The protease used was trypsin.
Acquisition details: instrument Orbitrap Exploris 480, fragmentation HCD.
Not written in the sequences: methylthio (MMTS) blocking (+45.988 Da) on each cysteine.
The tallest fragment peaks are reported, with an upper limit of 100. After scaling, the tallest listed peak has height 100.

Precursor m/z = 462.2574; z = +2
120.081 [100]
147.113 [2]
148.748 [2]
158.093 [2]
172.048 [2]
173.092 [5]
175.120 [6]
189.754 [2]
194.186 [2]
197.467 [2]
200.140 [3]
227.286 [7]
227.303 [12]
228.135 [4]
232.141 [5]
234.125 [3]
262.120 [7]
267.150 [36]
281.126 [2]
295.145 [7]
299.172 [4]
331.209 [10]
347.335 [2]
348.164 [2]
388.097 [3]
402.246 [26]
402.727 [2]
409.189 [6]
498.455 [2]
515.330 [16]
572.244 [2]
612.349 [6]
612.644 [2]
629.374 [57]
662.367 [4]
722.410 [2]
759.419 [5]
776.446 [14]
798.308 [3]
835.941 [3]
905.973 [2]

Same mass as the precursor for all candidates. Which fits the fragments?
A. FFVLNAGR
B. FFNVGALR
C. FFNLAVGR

C, sequence FFNLAVGR. Ion matches (b and y): 5 for A, 6 for B and 9 for C.

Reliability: 99%
Ions assigned: 120.08 = F immonium; 158.09 = y1-NH3; 175.12 = y1; 200.14 = internal NL-CO; 228.14 = internal NL; 232.14 = y2; 234.13 = internal FN-CO; 262.12 = internal FN; 267.15 = a2; 295.15 = b2; 299.17 = internal NLA; 331.21 = y3; 402.25 = y4; 409.19 = b3; 515.33 = y5; 612.35 = y6-NH3; 629.37 = y6; 759.42 = y7-NH3; 776.45 = y7